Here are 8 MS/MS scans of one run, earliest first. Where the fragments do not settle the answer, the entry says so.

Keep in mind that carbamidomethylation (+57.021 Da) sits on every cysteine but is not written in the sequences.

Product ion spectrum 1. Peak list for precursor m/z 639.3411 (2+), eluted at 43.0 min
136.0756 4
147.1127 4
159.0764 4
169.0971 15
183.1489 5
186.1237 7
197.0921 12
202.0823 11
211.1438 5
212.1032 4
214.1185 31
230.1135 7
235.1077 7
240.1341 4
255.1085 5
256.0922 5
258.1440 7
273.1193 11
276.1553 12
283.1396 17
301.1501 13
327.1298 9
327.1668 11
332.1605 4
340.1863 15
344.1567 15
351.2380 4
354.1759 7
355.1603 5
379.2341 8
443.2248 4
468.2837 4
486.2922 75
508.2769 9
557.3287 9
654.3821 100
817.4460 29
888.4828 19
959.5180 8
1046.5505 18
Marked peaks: no ion series assigned
Call: unknown

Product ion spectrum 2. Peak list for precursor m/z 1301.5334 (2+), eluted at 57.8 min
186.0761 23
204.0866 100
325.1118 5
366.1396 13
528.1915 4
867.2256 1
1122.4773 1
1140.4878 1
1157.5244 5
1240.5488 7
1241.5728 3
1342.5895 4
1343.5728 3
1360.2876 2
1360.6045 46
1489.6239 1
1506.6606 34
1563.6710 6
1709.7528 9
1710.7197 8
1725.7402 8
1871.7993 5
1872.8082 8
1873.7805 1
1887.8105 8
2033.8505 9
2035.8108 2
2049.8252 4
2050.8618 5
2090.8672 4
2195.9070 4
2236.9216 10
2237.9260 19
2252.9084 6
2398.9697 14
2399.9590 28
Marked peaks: no ion series assigned
Call: not identified

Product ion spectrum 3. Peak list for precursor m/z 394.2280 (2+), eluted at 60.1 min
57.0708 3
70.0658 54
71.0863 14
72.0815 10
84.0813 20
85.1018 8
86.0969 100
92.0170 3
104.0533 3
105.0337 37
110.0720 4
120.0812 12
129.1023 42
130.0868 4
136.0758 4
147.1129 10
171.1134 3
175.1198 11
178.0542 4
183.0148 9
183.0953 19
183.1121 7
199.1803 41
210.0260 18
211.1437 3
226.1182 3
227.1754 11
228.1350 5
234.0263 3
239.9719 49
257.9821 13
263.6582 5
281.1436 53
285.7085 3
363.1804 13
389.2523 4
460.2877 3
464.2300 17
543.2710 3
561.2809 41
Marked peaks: 175.1198 (y1 +R) | 363.1804 (y3 +GM) | 464.2300 (y4 +T) | 561.2809 (y5 +P) | 281.1436 (y5^2+) | 227.1754 (b2 +LL) | 543.2710 (y5-18) | 199.1803 (a2) | 211.1437 (internal LP) | 70.0658 (imm(P)) | 86.0969 (imm(L/I)) | 104.0533 (imm(M))
Call: LLPTGMR
How sure: 65%
Alternatives: none close

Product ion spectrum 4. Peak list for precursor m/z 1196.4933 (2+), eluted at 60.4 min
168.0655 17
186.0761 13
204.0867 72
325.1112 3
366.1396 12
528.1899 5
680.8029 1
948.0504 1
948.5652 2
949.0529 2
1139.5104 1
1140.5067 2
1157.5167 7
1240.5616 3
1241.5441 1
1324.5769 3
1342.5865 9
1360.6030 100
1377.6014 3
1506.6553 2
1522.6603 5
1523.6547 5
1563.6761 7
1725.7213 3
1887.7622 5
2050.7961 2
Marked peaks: no ion series assigned
Call: no confident match

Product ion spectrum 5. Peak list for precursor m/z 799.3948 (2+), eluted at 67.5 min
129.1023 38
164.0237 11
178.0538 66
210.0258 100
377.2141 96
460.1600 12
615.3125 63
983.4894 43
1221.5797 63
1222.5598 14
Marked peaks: no ion series assigned
Call: unassigned

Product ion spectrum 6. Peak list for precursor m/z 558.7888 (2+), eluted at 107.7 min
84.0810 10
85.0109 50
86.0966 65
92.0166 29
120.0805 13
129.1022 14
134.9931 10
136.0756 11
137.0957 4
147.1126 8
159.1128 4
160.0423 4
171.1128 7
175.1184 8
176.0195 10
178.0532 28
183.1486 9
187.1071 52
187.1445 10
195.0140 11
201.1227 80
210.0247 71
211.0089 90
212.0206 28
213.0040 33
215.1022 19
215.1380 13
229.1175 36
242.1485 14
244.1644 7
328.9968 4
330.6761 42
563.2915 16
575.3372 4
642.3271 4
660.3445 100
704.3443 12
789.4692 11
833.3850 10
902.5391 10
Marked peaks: 175.1184 (y1 +R) | 563.2915 (y5) | 660.3445 (y6 +P) | 330.6761 (y6^2+) | 229.1175 (b2 +DI) | 201.1227 (a2) | 86.0966 (imm(L/I)) | 120.0805 (imm(F))
Call: DILDPPGFSR
How sure: 70%
Alternatives: none close

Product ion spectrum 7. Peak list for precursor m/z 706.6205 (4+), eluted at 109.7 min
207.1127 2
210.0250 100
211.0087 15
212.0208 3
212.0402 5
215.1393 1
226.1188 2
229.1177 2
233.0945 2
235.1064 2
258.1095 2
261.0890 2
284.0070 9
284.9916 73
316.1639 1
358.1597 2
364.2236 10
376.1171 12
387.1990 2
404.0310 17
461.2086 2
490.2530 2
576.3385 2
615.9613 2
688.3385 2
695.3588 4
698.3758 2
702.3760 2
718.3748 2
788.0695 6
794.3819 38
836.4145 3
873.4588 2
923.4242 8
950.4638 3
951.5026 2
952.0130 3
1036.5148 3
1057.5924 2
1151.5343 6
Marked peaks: 576.3385 (y5) | 836.4145 (y7 +EM) | 950.4638 (y8 +N) | 695.3588 (y12^2+) | 788.0695 (y21^3+) | 235.1064 (b2 +FS) | 873.4588 (b16^2+) | 316.1639 (b3-18) | 207.1127 (a2) | 702.3760 (prec-17^4+)
Call: FSVKPLDSFGVKEPVDKNEMTQSIK
How sure: 90%
Alternatives: none close

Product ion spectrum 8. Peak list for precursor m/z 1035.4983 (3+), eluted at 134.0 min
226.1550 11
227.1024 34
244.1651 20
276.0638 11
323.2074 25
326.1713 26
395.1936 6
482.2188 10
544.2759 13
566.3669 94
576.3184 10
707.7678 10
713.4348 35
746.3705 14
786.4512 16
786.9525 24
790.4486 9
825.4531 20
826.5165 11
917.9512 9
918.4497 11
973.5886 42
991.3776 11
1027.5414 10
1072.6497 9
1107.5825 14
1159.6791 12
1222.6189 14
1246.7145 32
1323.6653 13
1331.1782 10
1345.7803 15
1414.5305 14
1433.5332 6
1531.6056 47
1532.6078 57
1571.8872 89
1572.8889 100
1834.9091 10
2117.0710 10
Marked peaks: no ion series assigned
Call: unknown

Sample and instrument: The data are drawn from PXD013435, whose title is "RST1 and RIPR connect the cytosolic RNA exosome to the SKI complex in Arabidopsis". Organism of origin: Arabidopsis thaliana. Sample conditions: strain: Col-0; material: flower buds. Digested with trypsin. The instrument was Q Exactive.